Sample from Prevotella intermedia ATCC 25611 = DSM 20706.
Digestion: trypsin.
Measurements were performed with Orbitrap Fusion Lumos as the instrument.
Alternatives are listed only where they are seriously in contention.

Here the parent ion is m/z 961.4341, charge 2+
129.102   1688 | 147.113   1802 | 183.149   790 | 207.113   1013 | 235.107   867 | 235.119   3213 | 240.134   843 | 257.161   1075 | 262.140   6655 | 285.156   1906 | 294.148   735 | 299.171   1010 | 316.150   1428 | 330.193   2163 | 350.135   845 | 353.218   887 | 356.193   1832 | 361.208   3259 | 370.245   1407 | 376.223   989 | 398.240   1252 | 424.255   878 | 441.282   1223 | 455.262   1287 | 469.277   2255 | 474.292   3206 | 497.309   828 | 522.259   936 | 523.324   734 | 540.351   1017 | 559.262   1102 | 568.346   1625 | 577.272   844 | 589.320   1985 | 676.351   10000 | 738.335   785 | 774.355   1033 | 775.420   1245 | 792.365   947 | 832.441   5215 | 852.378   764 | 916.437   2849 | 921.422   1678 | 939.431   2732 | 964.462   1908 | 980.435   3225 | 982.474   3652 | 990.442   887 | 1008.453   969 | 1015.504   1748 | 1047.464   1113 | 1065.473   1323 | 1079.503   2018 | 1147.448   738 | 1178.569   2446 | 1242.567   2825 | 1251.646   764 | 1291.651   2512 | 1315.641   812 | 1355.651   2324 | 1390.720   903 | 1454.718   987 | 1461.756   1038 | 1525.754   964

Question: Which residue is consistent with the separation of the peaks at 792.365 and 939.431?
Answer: They sit 147.066 apart, and that matches phenylalanine (F) (residue mass 147.068).

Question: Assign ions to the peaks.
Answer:
147.113  y1+ +K
262.140  y2+ +D
361.208  y3+ +V
474.292  y4+ +L
589.320  y5+ +D
676.351  y6+ +S
775.420  y7+ +V
832.441  y8+ +G
235.119  b2+ +HP
577.272  b5+ +IND
792.365  b8+ +GGT
939.431  b9+ +F
1147.448  b11+ +C(+47.98)G
129.102  y1-H2O+
330.193  b3-H2O+
559.262  b5-H2O+
774.355  b8-H2O+
921.422  b9-H2O+
316.150  internal-SDL

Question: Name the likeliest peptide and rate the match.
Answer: HPINDGGTFC(+47.98)GVSDLVDK (confidence 90%)